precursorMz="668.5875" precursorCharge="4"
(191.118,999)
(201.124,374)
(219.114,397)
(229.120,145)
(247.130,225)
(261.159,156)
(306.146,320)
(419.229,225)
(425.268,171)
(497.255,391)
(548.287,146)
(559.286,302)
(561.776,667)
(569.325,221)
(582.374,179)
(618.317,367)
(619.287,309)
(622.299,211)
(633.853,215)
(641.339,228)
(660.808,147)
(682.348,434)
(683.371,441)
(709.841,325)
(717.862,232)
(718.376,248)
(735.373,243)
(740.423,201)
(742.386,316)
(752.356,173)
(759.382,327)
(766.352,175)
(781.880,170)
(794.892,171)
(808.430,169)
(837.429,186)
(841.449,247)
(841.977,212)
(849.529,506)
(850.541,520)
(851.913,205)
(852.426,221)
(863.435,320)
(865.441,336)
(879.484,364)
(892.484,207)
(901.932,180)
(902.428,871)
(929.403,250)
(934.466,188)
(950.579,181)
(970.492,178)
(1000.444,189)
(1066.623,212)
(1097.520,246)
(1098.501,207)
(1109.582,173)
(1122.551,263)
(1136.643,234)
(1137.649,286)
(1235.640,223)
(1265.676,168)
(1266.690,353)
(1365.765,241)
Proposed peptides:
#1 KLHDEEIQELQAQIQEQHVQID: 90%
Modifications: none; Precursor mass error: -1.5 ppm; Explained intensity: 21%; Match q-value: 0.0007; Protein's organism: Mus musculus; Observed mass: 2670.321 Da; Specificity: one end was not made by the enzyme
Assigned peaks:
* 247.130 = y2
* 752.356 = b6
* 865.441 = b7
* 497.255 = b8(2+)
* 1122.551 = b9
* 561.776 = b9(2+)
* 1235.640 = b10
* 618.317 = b10(2+)
* 682.348 = b11(2+)
* 717.862 = b12(2+)
* 559.286 = b14(3+)
* 229.120 = y2-18

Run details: The origin of the sample is Mus musculus. Proteins were cut into peptides with trypsin. Fragment spectra were generated by HCD and measured on Orbitrap Exploris 480.